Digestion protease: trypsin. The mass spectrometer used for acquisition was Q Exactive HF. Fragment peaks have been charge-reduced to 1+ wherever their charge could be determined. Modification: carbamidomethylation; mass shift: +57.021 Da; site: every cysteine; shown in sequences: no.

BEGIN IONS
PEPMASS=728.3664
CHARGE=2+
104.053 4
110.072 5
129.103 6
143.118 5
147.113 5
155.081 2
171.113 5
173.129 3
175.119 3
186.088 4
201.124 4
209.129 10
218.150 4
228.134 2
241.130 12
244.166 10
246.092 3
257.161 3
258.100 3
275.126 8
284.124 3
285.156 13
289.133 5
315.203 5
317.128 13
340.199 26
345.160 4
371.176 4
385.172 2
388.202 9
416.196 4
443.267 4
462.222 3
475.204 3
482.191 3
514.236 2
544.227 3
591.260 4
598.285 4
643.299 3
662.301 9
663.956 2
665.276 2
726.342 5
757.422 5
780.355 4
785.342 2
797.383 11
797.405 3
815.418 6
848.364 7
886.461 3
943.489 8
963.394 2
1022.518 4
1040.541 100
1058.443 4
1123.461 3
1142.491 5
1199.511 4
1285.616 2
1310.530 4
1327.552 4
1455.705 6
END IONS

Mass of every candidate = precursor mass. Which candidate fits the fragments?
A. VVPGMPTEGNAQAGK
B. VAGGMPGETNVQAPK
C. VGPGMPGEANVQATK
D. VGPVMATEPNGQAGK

B fits best. Matched b and y ion counts: 1 for A, 13 for B, 1 for C and 1 for D.

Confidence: 0.99
Identified fragments: 1040.541 y10 | 285.156 b4 | 317.128 int AGGM | 244.166 y2 | 388.202 a5 | 943.489 y9 | 129.103 y1-H2O | 171.113 b2 | 315.203 y3 | 757.422 y7 | 147.113 y1 | 143.118 a2 | 598.285 int PGETNV | 416.196 b5 | 186.088 int AGG | 104.053 imm M | 1022.518 y10-H2O | 443.267 y4 | 284.124 int PGE | 257.161 a4 | 246.092 int GGM | 886.461 y8 | 155.081 int PG | 385.172 int PGET | 228.134 b3 | 1285.616 y13